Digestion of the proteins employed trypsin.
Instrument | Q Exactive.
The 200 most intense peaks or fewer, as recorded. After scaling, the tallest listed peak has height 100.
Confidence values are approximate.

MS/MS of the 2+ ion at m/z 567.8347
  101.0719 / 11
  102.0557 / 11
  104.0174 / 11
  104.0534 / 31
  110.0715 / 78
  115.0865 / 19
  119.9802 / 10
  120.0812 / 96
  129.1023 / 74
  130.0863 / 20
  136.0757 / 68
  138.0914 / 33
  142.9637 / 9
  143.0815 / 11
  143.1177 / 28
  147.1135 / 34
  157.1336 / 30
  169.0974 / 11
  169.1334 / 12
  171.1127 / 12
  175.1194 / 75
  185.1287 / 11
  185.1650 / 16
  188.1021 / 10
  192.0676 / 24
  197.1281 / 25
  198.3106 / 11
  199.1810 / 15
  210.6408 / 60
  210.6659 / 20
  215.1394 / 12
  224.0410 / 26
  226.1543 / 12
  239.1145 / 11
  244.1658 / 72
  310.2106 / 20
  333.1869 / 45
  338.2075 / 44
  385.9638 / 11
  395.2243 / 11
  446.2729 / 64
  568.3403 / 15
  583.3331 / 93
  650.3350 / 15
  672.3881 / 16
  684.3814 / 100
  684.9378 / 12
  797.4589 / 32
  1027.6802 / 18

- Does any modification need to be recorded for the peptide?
  Affirmative: cyclisation to pyroglutamate on the N-terminus.

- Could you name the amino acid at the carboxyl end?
  R (arginine).

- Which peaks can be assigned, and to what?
    175.1194 y1 +R
  333.1869 y3 +SA
  446.2729 y4 +I
  583.3331 y5 +H
  684.3814 y6 +T
  797.4589 y7 +L
  338.2075 b3 +[-17.0265]-QLI
  197.1281 a2
  310.2106 a3
  101.0719 immonium Q
  110.0715 immonium H

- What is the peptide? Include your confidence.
  [-17.0265]-QLILTHISAR
Certainty: 99%
Next best: none close

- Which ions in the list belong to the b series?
  b3.

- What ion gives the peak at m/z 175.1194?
  At m/z 175.1194 the ion is y1, which denotes the last residue (R), charge 1+.

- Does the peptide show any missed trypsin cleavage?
  Zero missed sites.